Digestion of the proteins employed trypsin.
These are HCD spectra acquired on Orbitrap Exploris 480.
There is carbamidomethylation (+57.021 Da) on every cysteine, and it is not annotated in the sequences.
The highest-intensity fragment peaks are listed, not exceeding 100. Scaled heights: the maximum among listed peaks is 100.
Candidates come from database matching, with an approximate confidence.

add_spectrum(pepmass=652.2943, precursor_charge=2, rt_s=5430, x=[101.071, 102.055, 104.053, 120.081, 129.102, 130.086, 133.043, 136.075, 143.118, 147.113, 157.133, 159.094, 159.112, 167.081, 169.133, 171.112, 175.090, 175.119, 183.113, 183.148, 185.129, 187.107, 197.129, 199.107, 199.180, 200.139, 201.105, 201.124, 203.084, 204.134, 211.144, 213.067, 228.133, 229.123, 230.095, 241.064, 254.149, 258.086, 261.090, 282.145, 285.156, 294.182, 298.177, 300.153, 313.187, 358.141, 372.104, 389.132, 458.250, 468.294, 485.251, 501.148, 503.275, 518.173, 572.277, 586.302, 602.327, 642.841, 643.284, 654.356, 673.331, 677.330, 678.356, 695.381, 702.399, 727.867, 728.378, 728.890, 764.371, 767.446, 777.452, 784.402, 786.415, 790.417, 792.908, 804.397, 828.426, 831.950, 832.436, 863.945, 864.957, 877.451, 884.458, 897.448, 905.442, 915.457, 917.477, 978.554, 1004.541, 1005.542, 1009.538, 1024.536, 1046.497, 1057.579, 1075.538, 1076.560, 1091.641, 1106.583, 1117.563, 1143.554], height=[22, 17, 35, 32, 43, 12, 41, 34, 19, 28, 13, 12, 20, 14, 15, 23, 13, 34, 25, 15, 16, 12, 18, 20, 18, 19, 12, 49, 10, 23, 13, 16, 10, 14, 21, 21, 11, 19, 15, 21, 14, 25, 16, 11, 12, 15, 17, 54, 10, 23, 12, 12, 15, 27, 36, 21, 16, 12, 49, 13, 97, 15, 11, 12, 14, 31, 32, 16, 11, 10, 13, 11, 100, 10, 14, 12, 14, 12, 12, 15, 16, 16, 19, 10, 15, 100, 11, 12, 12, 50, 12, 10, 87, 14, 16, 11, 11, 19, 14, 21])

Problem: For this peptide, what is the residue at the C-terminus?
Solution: R, that is, arginine.

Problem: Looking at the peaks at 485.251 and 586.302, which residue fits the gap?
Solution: For a gap of 101.051, the match is threonine (T), with residue mass 101.048.

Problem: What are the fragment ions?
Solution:
  175.119 y1
  485.251 y3
  586.302 y4
  673.331 y5
  786.415 y6
  915.457 y7
  1046.497 y8
  1143.554 y9
  572.277 y9^2
  389.132 b3
  518.173 b4
  897.448 y7-18
  133.043 a1
  230.095 a2
  643.284 p-18^2
  358.141 internal-PME
  102.055 immonium E
  104.053 immonium M
  120.081 immonium F
  136.075 immonium Y

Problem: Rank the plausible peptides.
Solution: CPMELSTYFR
Conf.: confident, 99%